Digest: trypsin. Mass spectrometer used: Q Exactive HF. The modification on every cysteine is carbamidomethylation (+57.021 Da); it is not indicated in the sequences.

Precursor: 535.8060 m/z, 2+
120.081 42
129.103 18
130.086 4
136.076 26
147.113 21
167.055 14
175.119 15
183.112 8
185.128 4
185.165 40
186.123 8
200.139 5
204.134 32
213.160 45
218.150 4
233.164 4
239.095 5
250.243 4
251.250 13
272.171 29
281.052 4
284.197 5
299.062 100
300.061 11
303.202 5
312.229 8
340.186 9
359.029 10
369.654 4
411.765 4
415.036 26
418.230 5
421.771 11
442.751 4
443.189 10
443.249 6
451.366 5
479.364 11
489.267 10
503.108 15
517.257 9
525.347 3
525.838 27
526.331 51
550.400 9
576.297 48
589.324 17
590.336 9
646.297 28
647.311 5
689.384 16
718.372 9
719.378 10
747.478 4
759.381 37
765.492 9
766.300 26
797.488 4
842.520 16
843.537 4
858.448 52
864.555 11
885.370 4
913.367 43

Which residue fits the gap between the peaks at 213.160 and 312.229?
Here the gap is 99.069, a match for valine (V) with its residue mass of 99.068.

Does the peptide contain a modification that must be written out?
No, there is none to report.

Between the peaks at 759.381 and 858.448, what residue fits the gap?
Peak-to-peak difference 99.067; matches valine (V), residue mass 99.068.

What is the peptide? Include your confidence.
* VIVIEMNPR (firm, 99%)

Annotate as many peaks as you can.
{"y1+": 175.119, "y2+": 272.171, "y4+": 517.257, "y5+": 646.297, "y6+": 759.381, "y7+": 858.448, "b2+": 213.160, "b3+": 312.229, "a2+": 185.165}